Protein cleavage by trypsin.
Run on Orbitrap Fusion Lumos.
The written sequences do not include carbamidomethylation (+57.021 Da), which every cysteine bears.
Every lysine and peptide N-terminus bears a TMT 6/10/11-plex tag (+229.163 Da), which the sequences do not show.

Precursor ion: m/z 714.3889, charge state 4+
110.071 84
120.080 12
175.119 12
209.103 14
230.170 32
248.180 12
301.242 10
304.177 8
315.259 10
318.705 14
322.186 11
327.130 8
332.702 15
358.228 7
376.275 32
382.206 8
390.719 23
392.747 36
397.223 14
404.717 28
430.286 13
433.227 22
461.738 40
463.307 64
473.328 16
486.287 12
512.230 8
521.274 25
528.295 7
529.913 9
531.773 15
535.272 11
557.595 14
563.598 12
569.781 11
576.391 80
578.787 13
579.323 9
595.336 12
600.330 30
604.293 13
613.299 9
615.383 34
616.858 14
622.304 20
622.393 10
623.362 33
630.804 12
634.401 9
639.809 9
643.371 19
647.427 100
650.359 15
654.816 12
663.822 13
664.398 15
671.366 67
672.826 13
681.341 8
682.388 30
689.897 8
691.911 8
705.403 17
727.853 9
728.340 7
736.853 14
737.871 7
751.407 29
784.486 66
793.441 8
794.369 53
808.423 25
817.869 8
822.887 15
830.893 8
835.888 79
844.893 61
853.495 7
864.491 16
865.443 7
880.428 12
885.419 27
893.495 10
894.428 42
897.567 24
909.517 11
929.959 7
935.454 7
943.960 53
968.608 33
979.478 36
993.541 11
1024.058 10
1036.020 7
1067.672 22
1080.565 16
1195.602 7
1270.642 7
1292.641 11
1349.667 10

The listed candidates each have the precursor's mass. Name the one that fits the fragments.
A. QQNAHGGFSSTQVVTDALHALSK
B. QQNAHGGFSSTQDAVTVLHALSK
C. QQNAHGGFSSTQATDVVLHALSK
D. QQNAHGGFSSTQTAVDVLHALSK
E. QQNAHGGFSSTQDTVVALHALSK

Option E, QQNAHGGFSSTQDTVVALHALSK. b and y ions matched to peaks: 28 for A, 29 for B, 29 for C, 28 for D and 33 for E.

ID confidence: almost certain, 99%
Fragment annotation: 110.071 Imm-H | 120.080 Imm-F | 209.103 internal-AH | 230.170 cleaved tag | 322.186 internal-ALH | 358.228 b1 | 376.275 y1 | 392.747 y5++ | 404.717 b5++ | 433.227 b6++ | 461.738 b7++ | 463.307 y2 | 486.287 b2 | 535.272 b8++ | 569.781 b9-H2O++ | 576.391 y3 | 578.787 b9++ | 600.330 b3 | 613.299 b10-H2O++ | 622.304 b10++ | 634.401 y10++ | 643.371 a4 | 647.427 y4 | 663.822 b11-H2O++ | 671.366 b4 | 672.826 b11++ | 691.911 y11++ | 727.853 b12-H2O++ | 728.340 b12-NH3++ | 736.853 b12++ | 784.486 y5 | 794.369 b13++ | 808.423 b5 | 835.888 b14-H2O++ | 844.893 b14++ | 865.443 b6 | 885.419 b15-H2O++ | 893.495 y15++ | 894.428 b15++ | 897.567 y6 | 935.454 b16-NH3++ | 943.960 b16++ | 968.608 y7 | 979.478 b17++ | 1024.058 y18++ | 1036.020 b18++ | 1067.672 y8